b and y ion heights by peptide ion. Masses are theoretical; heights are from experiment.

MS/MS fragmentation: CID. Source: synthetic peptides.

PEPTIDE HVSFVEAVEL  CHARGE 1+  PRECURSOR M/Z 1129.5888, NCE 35
<pre>
(998.494,7202) = b9
(869.452,10000) = b8
(770.383,3501) = b7
(699.346,1100) = b6
(570.303,700) = b5
(471.235,200) = b4
</pre>

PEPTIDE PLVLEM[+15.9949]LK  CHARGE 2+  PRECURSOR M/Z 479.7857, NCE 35
<pre>
(861.511,1200) = y7
(812.459,400) = b7
(748.427,10000) = y6
(699.375,200) = b6
(649.359,4700) = y5
(552.339,300) = b5
(536.275,1600) = y4
(423.297,600) = b4
(407.232,500) = y3
(374.717,500) = y6++
(310.213,1700) = b3
(260.197,200) = y2
(211.144,4199) = b2
(147.113,100) = y1
</pre>

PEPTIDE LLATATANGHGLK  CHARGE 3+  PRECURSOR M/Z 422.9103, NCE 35
<pre>
(577.320,900) = y12++
(520.778,10000) = y11++
(485.259,700) = y10++
(434.735,100) = y9++
(399.260,200) = b4
(298.213,100) = b3
(227.175,1100) = b2
</pre>

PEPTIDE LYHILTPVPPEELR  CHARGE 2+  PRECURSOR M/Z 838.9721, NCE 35
<pre>
(1502.825,100) = b13
(1389.741,100) = b12
(1263.731,900) = y11
(1150.647,3701) = y10
(1037.563,5200) = y9
(937.551,5898) = b8
(936.515,10000) = y8
(782.430,200) = y13++
(741.429,6001) = b6
(740.394,3401) = y6
(700.898,1200) = y12++
(643.341,200) = y5
(640.382,2800) = b5
(527.298,1899) = b4
(414.214,2100) = b3
(288.203,100) = y2
</pre>

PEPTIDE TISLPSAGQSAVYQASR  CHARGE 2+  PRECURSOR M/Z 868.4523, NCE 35
<pre>
(1561.786,200) = b16
(1521.766,400) = y15
(1474.754,200) = b15
(1434.734,200) = y14
(1403.717,200) = b14
(1321.650,8501) = y13
(1275.658,200) = b13
(1224.597,500) = y12
(1137.565,800) = y11
(1112.595,700) = b12
(1066.528,3000) = y10
(1013.526,200) = b11
(1009.506,600) = y9
(942.489,200) = b10
(881.448,1700) = y8
(855.457,300) = b9
(794.416,900) = y7
(761.386,2700) = y15++
(723.378,1100) = y6
(717.870,2300) = y14++
(670.377,400) = b7
(661.328,10000) = y13++
(624.310,2900) = y5
(599.340,100) = b6
(461.247,800) = y4
(441.227,200) = y8++
(415.255,300) = b4
(333.188,400) = y3
(302.171,300) = b3
(262.151,100) = y2
</pre>

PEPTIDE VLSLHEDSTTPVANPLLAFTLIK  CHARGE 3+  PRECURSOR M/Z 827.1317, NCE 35
<pre>
(1464.733,900) = b14
(1396.856,800) = y13
(1350.690,1000) = b13
(1299.803,300) = y12
(1279.653,1000) = b12
(1200.735,1200) = y11
(1190.660,400) = y22++
(1180.584,200) = b11
(1167.141,1200) = b22++
(1134.118,100) = y21++
(1129.698,3799) = y10
(1110.599,1100) = b21++
(1090.602,300) = y20++
(1083.532,5298) = b10
(1015.655,10000) = y9
(1003.533,900) = b19++
(982.484,600) = b9
(965.530,400) = y18++
(929.999,1200) = b18++
(918.602,1300) = y8
(894.481,1600) = b17++
(881.436,600) = b8
(843.495,200) = y16++
(837.938,400) = b16++
(805.518,6201) = y7
(799.979,1899) = y15++
(794.404,1600) = b7
(781.396,2100) = b15++
(749.456,2100) = y14++
(732.870,6401) = b14++
(698.932,8999) = y13++
(692.434,3999) = y6
(679.377,500) = b6
(675.849,3201) = b13++
(650.405,400) = y12++
(640.330,1300) = b12++
(621.397,1899) = y5
(600.871,400) = y11++
(590.796,1000) = b11++
(565.353,1100) = y10++
(550.335,300) = b5
(542.269,600) = b10++
(508.331,2700) = y9++
(474.329,800) = y4
(413.276,200) = b4
(403.263,400) = y7++
(397.706,200) = b7++
(373.281,200) = y3
(340.192,200) = b6++
(300.192,200) = b3
(275.671,300) = b5++
(260.197,200) = y2
</pre>

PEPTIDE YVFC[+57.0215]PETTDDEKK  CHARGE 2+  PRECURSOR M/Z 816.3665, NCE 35
<pre>
(1485.620,200) = b12
(1369.594,1700) = y11
(1357.525,300) = b11
(1228.483,300) = b10
(1222.526,2000) = y10
(1113.456,300) = b9
(1062.495,10000) = y9
(965.442,200) = y8
(897.381,200) = b7
(836.400,600) = y7
(796.333,300) = b6
(735.352,900) = y6
(685.301,4500) = y11++
(634.304,200) = y5
(611.766,1000) = y10++
(570.238,600) = b4
(531.751,700) = y9++
(519.277,600) = y4
(410.207,500) = b3
(404.250,200) = y3
(275.208,200) = y2
(263.139,600) = b2
</pre>

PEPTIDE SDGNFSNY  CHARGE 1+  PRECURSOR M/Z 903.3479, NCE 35
<pre>
(816.316,357) = y7
(722.274,10000) = b7
(701.289,2739) = y6
(644.267,833) = y5
(608.231,4644) = b6
(530.225,3572) = y4
(521.199,9883) = b5
(383.156,833) = y3
(374.131,1071) = b4
(296.124,595) = y2
</pre>

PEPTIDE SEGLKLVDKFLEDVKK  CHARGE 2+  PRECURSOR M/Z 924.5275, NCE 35
<pre>
(1701.942,454) = b15
(1631.973,152) = y14
(1574.952,1666) = y13
(1573.847,3635) = b14
(1474.779,6665) = b13
(1461.868,1364) = y12
(1359.752,2878) = b12
(1333.773,5605) = y11
(1230.709,1970) = b11
(1220.688,6060) = y10
(1121.620,4546) = y9
(1117.625,1515) = b10
(1006.593,9697) = y8
(970.557,1515) = b9
(881.011,1666) = y15++
(878.498,3635) = y7
(851.475,7422) = b15++
(842.462,10000) = b8
(816.490,6362) = y14++
(787.979,6060) = y13++
(737.893,3484) = b13++
(731.430,3484) = y6
(727.435,3484) = b7
(680.380,909) = b12++
(667.390,606) = y11++
(628.366,3181) = b6
(618.346,909) = y5
(615.858,606) = b11++
(610.848,2273) = y10++
(559.316,152) = b10++
(515.282,757) = b5
(489.303,1666) = y4
(485.782,303) = b9++
(387.187,1061) = b4
(374.276,1970) = y3
(275.208,606) = y2
(274.103,454) = b3
</pre>

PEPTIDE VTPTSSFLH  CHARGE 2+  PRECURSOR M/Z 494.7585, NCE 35
<pre>
(788.394,2000) = y7
(590.293,100) = y5
(486.256,700) = b5
(445.224,100) = y8++
(394.701,10000) = y7++
(201.123,600) = b2
(156.077,200) = y1
</pre>